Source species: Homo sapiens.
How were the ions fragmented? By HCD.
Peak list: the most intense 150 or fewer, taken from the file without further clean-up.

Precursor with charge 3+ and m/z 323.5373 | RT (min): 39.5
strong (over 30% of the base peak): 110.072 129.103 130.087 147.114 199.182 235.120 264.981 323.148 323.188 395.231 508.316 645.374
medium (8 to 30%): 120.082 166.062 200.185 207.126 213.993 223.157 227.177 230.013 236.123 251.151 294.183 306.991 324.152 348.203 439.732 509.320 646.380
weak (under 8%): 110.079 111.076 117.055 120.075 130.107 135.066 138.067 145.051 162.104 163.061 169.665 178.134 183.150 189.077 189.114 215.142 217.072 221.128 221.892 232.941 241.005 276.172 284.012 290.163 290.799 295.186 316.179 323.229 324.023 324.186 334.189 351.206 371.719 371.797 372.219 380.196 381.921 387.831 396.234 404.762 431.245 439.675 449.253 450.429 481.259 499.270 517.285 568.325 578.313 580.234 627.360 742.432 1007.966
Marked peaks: y1 +K at 147.114; y2 +F at 294.183; y3 +T at 395.231; y4 +I at 508.316; y5 +H at 645.374; y6 +P at 742.432; y6 2+ at 371.719; b2 +LL at 227.177; y1-H2O at 129.103; y1-NH3 at 130.087; y2-H2O at 276.172; y3-H2O 2+ at 189.114; y5-H2O at 627.360; a2 at 199.182; int PH-CO at 207.126; int IT at 215.142; int HI-CO at 223.157; int PH at 235.120; int HI at 251.151; int LPH at 348.203; int PHIT at 449.253; int HITF at 499.270; immonium H at 110.072; immonium F at 120.082; immonium H isotope at 111.076; y1-H2O isotope at 130.107; a2 isotope at 200.185; int PH isotope at 236.123; y2 isotope at 295.186; y6 2+ isotope at 372.219; y3 isotope at 396.234; y4 isotope at 509.320; y5 isotope at 646.380
Proposed sequence: LLPHITFK
Probability: 0.99
PTMs: none | Molecular formula: C48H77N11O10 | Calculated monoisotopic mass: 967.5855 Da | Bond coverage: 6 of 7 | Protein: Eukaryotic translation initiation factor 4E type 3 (EIF4E3, Q8N5X7) | Species: Homo sapiens | Measured neutral mass: 967.590 Da | Residues the ladder does not order: none